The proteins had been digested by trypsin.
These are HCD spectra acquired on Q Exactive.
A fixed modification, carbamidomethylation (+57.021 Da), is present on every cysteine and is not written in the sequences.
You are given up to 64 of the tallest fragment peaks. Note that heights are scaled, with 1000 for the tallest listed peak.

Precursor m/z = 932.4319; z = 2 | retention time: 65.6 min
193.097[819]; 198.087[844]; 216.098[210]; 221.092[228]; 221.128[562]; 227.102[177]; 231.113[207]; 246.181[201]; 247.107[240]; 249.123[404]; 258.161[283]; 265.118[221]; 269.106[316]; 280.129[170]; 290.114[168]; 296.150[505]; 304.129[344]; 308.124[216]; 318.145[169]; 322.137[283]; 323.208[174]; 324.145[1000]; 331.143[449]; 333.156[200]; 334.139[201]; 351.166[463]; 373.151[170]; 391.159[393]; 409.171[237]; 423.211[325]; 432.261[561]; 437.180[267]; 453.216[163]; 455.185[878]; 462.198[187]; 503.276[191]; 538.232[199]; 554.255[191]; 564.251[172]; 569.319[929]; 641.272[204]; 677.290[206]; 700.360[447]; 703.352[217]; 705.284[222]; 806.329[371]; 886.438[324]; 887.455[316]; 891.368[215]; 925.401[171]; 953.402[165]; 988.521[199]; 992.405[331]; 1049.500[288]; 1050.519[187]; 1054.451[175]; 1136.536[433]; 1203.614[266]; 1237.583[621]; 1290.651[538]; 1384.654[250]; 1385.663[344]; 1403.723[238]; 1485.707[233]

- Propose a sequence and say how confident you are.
  - ASGYTFTSYWMHWVK | 0.99

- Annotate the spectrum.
  b3-18 (198.087), b3 (216.098), y2 (246.181), int(SGY-18) (290.114), int(GYT-18) (304.129), int(SGY) (308.124), int(GYT) (322.137), int(SGYT) (409.171), int(HWV) (423.211), y3 (432.261), int(SYW) (437.180), int(WMH) (455.185), b5-18 (462.198), int(TSYW) (538.232), int(MHWV) (554.255), y4 (569.319), y5 (700.360), y6 (886.438), y7 (1049.500), y8 (1136.536), y9 (1237.583), y10 (1384.654), y10 M+1 (1385.663), y11 (1485.707)
Likely also present: AVCMLSNTTAIAEAWAR, 2+, precursor 932.96. Ions: b3 (331.143), y4 (503.276), y6 (703.352), y9 (988.521), y11 (1203.614), y12 (1290.651), y13 (1403.723)